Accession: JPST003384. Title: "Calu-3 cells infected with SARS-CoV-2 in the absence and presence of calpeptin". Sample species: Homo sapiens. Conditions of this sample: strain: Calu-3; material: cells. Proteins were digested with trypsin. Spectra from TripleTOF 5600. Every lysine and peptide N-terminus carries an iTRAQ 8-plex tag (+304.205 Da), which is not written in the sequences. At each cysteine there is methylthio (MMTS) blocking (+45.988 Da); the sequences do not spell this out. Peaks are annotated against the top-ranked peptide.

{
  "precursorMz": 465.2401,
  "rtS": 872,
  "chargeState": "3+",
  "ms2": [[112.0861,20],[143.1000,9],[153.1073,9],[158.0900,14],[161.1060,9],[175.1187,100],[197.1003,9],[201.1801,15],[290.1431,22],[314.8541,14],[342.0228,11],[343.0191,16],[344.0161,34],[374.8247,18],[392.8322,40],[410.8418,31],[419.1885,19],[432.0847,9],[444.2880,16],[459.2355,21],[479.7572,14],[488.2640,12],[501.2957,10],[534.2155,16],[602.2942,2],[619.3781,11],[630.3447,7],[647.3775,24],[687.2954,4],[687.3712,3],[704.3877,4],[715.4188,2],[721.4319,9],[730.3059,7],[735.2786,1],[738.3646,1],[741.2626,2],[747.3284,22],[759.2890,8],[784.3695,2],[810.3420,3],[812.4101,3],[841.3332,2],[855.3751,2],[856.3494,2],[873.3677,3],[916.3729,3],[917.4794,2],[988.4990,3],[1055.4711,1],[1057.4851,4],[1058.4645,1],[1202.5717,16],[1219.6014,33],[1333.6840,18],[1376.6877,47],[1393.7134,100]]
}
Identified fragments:
112.09: imm. R-NH3
158.09: y1-NH3
175.12: y1
290.14: y2
419.19: y3
459.24: prec-H2O+++
479.76: b6-NH3++
488.26: b6++
534.22: y4
619.38: a3
630.34: b3-NH3
647.38: b3
687.37: b4-NH3
704.39: b4
730.31: y6-NH3
747.33: y6
916.37: y8-NH3
1202.57: b8-NH3
1219.60: b8
1393.71: prec
Proposed sequence: RGEGRDEDR
Est. probability: 0.99
PTMs: only the fixed ones
Formula: C47[13C]7H92N21[15N]O21
Theoretical neutral mass: 1392.7013 Da
Error: -2.0 ppm
Explained intensity: 56%
Backbone bonds with an ion: 6 of 8
Protein's organism: Homo sapiens
Order not shown by the fragments: R1-E3